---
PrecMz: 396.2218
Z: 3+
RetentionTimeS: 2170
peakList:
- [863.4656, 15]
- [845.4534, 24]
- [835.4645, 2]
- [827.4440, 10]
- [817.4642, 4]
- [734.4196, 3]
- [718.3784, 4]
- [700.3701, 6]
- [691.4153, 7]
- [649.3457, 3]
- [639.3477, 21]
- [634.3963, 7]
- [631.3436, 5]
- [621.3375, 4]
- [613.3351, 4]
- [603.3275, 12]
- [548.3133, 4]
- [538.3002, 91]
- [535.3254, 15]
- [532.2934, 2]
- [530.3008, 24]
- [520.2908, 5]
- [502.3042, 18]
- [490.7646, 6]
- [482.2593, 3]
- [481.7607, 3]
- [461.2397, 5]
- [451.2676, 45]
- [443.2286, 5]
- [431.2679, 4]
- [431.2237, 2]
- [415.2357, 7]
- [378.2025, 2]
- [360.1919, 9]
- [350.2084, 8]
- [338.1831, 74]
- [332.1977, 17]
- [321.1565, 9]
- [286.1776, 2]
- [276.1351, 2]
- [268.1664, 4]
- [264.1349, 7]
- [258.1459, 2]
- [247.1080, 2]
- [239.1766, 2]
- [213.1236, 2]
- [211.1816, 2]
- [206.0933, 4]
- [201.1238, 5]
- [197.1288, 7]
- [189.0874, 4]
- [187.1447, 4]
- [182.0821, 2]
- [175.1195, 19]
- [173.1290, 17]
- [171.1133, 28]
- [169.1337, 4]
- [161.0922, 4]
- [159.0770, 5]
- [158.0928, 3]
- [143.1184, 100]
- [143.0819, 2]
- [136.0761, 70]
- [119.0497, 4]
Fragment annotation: 175.1195 is y1+ +R, 338.1831 is y2+ +Y, 451.2676 is y3+ +L, 538.3002 is y4+ +S, 639.3477 is y5+ +T, 171.1133 is b2+ +AV, 548.3133 is b5+ +YTL, 158.0928 is y1-NH3+, 321.1565 is y2-NH3+, 520.2908 is y4-H2O+, 621.3375 is y5-H2O+, 734.4196 is y6-H2O+, 835.4645 is y7-H2O+, 530.3008 is b5-H2O+, 631.3436 is b6-H2O+, 718.3784 is b7-H2O+, 143.1184 is a2+, 161.0922 is int(TS-CO), 173.1290 is int(SL-CO), 189.0874 is int(TS), 201.1238 is int(SL), 360.1919 is int(YTL-H2O), 378.2025 is int(YTL), 136.0761 is imm(Y)
Proposed peptide: AVYTLTSLYR, probability 0.99
Modified residues: none
Elemental formula: C55H87N13O16
Theoretical neutral mass: 1185.6394 Da
Explained intensity: 69%
Protein match: Diablo IAP-binding mitochondrial protein (DIABLO, Q9NR28)
Protein positions: 106-115
Taxon: Homo sapiens
Likely also present: TGVFQLK, 2+, precursor 396.74. Ions: 159.0770 is b2+, 258.1459 is b3+, 535.3254 is y4+, 634.3963 is y5+, 691.4153 is y6+

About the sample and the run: In terms of species, the sample is from Homo sapiens. The proteins were cleaved with trypsin. Which fragmentation method? HCD.